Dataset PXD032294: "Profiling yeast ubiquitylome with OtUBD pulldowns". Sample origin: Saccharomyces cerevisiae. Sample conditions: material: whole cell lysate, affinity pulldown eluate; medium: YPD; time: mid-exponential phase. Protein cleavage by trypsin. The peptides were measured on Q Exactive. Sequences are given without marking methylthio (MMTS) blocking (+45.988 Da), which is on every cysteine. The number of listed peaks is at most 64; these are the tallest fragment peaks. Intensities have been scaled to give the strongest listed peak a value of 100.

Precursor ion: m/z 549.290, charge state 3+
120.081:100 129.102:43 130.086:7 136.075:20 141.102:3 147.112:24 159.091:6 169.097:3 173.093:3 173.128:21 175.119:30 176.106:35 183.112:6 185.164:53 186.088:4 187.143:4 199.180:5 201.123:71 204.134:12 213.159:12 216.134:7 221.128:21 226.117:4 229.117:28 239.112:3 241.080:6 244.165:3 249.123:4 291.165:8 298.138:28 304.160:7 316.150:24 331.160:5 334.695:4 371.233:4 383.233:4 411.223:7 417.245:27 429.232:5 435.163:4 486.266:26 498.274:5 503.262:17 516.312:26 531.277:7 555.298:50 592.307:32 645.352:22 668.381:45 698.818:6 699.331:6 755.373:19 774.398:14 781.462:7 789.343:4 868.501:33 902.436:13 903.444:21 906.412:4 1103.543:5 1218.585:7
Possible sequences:
* LVSKDTVEEEVLER (probable)
Modified residues: none | Formula: C70H120N18O27 | Calculated monoisotopic mass: 1644.8570 Da | Intensity explained: 27% | Bond coverage: 10 of 13 | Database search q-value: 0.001 | Source protein: Chromo domain-containing protein 1 (CHD1, P32657) | Residues: 819-832 | Organism: Saccharomyces cerevisiae | Observed mass: 1644.848 Da | Order not shown by the fragments: L1-V2, S3-K4, T6-V7
Fragment matches: 175.119 (y1), 304.160 (y2), 417.245 (y3), 516.312 (y4), 645.352 (y5), 774.398 (y6), 903.444 (y7), 1103.543 (y9), 1218.585 (y10), 213.159 (b2), 185.164 (a2), 298.138 (int(DTV-18)), 316.150 (int(DTV)), 331.160 (int(SKD))
Likely also present: FTAGQTHFYPGFSGK, charge 3, m/z 548.93; its peaks: 147.112 (y1), 204.134 (y2), 249.123 (b2), 291.165 (y3), 592.307 (y6), 755.373 (y7), 902.436 (y8)